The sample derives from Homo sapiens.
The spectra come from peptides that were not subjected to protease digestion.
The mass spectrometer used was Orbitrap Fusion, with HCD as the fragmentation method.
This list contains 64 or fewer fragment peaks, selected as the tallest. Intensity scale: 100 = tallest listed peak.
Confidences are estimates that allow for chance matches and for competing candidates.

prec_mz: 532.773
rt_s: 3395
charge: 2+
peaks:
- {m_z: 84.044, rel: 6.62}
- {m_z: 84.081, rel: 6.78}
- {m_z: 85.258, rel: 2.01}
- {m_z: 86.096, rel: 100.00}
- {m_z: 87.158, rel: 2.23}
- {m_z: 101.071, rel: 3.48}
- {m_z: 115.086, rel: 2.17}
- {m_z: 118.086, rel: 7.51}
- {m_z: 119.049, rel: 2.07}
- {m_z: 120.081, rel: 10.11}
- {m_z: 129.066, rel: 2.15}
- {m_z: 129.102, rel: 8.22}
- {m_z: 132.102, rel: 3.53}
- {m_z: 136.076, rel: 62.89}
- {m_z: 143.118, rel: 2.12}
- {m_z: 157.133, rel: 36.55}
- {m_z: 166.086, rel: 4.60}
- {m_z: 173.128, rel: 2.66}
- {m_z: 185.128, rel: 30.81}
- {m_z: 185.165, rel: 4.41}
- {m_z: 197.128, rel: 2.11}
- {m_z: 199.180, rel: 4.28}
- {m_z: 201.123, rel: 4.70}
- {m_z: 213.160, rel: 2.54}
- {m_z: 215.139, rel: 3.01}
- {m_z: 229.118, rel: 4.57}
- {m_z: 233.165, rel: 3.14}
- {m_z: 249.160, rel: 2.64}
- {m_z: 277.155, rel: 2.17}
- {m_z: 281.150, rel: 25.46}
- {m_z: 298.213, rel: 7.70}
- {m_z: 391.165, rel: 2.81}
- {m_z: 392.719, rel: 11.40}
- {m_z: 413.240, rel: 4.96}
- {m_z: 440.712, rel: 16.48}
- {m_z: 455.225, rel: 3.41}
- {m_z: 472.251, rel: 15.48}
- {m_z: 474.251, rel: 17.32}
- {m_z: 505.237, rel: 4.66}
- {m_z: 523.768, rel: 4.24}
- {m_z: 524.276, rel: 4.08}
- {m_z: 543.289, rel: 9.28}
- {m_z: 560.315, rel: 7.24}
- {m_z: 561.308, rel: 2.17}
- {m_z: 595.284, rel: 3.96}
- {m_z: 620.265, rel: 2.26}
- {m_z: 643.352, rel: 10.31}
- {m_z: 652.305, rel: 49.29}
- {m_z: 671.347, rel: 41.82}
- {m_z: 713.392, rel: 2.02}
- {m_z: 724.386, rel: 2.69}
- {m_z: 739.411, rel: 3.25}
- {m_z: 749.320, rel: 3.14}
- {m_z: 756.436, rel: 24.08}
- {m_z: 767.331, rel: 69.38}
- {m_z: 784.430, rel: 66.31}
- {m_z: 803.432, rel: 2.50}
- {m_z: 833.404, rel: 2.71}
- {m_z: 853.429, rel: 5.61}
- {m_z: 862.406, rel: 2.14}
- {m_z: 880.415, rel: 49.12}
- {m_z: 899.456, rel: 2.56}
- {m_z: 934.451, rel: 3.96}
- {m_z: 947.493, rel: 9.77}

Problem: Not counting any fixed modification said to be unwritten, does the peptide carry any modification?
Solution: Negative.

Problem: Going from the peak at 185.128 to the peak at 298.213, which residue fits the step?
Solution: Peak-to-peak difference 113.085; matches leucine or isoleucine (L/I), residue mass 113.084.

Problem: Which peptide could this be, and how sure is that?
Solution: {"ALIDGSREGF": "99%"}

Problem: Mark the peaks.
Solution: imm(E-H2O) 84.044; imm(L/I) 86.096; imm(F) 120.081; a2 157.133; y1 166.086; b2 185.128; int(ID-CO) 201.123; int(ID) 229.118; b3 298.213; b4 413.240; y8^2 440.712; p-H2O^2 523.768; y5 595.284; y6 652.305; b7 713.392; y7-H2O 749.320; y7 767.331; y8-H2O 862.406; y8 880.415; b9 899.456
Probable co-eluting peptide: RLSDAQIYV [z=2] - y1 118.086; y2 281.150; b4 472.251; b5 543.289; b6 671.347; b7 784.430; b8 947.493